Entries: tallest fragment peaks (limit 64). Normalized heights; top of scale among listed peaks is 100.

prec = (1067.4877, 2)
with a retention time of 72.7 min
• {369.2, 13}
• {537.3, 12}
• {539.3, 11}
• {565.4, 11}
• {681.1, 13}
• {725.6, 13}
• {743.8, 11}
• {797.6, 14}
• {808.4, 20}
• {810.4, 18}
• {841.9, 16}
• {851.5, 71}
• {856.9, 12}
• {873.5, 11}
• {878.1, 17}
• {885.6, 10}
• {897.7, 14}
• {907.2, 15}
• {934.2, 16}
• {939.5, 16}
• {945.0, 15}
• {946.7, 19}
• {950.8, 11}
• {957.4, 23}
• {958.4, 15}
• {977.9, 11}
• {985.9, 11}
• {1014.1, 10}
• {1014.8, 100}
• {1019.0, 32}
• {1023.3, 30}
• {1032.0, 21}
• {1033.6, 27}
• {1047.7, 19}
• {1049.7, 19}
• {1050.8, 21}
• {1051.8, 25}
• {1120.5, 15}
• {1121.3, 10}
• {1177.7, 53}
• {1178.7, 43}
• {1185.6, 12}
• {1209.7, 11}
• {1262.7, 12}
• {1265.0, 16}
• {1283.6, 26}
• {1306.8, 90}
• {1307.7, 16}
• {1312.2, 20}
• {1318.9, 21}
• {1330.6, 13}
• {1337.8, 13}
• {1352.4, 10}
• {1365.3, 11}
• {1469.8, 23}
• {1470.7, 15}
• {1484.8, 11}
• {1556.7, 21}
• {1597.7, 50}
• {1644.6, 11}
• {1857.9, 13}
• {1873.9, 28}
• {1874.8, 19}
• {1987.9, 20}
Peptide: IFDDSSYEYYSNLNYLK
Chance of being right: 99%
Formula: C99H136N20O33
Mass error: +1.4 ppm
Explained intensity: 49%
Bond coverage: 9 of 16
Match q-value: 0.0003
Observed mass: 2132.961 Da
Assignments:
• {369.2, 13} unassigned
• {537.3, 12} y4+
• {539.3, 11} unassigned
• {565.4, 11} unassigned
• {681.1, 13} unassigned
• {725.6, 13} unassigned
• {743.8, 11} unassigned
• {797.6, 14} unassigned
• {808.4, 20} unassigned
• {810.4, 18} b7-H2O+
• {841.9, 16} unassigned
• {851.5, 71} y7+
• {856.9, 12} unassigned
• {873.5, 11} unassigned
• {878.1, 17} unassigned
• {885.6, 10} unassigned
• {897.7, 14} unassigned
• {907.2, 15} unassigned
• {934.2, 16} unassigned
• {939.5, 16} b8-H2O+
• {945.0, 15} unassigned
• {946.7, 19} unassigned
• {950.8, 11} unassigned
• {957.4, 23} b8+
• {958.4, 15} b8+ M+1
• {977.9, 11} unassigned
• {985.9, 11} unassigned
• {1014.1, 10} unassigned
• {1014.8, 100} y8+
• {1019.0, 32} unassigned
• {1023.3, 30} unassigned
• {1032.0, 21} unassigned
• {1033.6, 27} unassigned
• {1047.7, 19} unassigned
• {1049.7, 19} unassigned
• {1050.8, 21} unassigned
• {1051.8, 25} unassigned
• {1120.5, 15} b9+
• {1121.3, 10} b9+ M+1
• {1177.7, 53} y9+
• {1178.7, 43} y9+ M+1
• {1185.6, 12} unassigned
• {1209.7, 11} unassigned
• {1262.7, 12} unassigned
• {1265.0, 16} unassigned
• {1283.6, 26} b10+
• {1306.8, 90} y10+
• {1307.7, 16} y10+ M+1
• {1312.2, 20} unassigned
• {1318.9, 21} unassigned
• {1330.6, 13} unassigned
• {1337.8, 13} unassigned
• {1352.4, 10} unassigned
• {1365.3, 11} unassigned
• {1469.8, 23} y11+
• {1470.7, 15} y11+ M+1
• {1484.8, 11} unassigned
• {1556.7, 21} y12+
• {1597.7, 50} b13+
• {1644.6, 11} unassigned
• {1857.9, 13} unassigned
• {1873.9, 28} y15+
• {1874.8, 19} unassigned
• {1987.9, 20} b16+

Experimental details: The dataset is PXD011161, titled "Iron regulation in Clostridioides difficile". organism=Clostridioides difficile 050-P50-2011. Conditions of this sample: material: cells (cytoplasmic proteome); genotype: wild type; treatment: low iron; dose: 0.2 µM iron; time: exponential growth phase; medium: Clostridium difficile minimal medium (CDMM). The protease here was trypsin. Fragmentation was carried out by CID, with LTQ Orbitrap Elite as the instrument. Fragments were measured at unit resolution, so match them within 0.5 m/z.